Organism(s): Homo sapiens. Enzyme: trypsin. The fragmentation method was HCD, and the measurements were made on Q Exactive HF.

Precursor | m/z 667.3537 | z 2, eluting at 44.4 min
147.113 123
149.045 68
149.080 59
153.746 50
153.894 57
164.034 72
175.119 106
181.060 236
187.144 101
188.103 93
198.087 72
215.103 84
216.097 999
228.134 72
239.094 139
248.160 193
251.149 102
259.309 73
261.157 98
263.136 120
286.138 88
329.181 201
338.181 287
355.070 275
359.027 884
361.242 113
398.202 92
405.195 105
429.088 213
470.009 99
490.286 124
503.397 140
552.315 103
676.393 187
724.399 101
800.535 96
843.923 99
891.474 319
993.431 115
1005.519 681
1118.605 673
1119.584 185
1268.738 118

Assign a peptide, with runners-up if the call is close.
SQLNSQSVEITK (confidence 99%)

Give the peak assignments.
147.113 y1; 188.103 a2; 198.087 b2-H2O; 216.097 b2; 228.134 LN internal; 248.160 y2; 329.181 b3; 361.242 y3; 490.286 y4; 891.474 y8; 1005.519 y9; 1118.605 y10